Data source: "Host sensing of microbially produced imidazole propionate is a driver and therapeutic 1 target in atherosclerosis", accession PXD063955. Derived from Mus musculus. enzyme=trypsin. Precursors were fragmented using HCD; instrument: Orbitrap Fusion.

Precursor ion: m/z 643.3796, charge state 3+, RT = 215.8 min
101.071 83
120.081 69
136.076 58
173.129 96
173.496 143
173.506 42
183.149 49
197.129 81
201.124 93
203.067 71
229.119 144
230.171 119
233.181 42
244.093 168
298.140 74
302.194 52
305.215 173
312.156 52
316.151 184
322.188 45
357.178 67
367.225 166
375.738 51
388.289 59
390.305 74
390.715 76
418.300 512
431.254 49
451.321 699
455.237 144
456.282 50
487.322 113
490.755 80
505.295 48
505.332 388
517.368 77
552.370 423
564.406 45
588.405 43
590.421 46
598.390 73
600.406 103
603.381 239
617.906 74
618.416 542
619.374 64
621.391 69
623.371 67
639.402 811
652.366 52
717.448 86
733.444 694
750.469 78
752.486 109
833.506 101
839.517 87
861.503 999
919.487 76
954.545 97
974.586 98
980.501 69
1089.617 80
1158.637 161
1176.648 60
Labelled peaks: 451.32 y1 +K(+304.21) | 552.37 y2 +T | 639.40 y3 +S | 752.49 y4 +L | 839.52 y5 +S | 954.55 y6 +D | 418.30 b1 +(+304.21)-I | 505.33 b2 +S | 618.42 b3 +L | 733.44 b4 +D | 861.50 b5 +Q | 974.59 b6 +I | 1089.62 b7 +D | 1176.65 b8 +S | 621.39 y3-H2O | 487.32 b2-H2O | 600.41 b3-H2O | 1158.64 b8-H2O | 390.31 a1 | 590.42 a3 | 833.51 a5 | 173.13 int(SL-CO) | 201.12 int(SL) | 203.07 int(DS) | 229.12 int(LD) | 244.09 int(DQ) | 298.14 int(SLD-H2O) | 316.15 int(SLD) | 357.18 int(LDQ) | 101.07 imm(Q) | 305.22 tag ion
Sequence: (+304.21)-ISLDQIDSLSTK(+304.21)
Posterior probability: 99%
Mods: a TMTpro tag on the N-terminus and a TMTpro tag on K12
Formula: C72[13C]14H148N16[15N]4O28
Theoretical neutral mass: 1927.1123 Da
Precursor error: +2.4 ppm
Explained intensity: 75%
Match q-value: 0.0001
Source protein: DNA primase large subunit (Prim2, P33610)
Protein positions: 271-282
Taxon: Mus musculus
Order taken from the database: none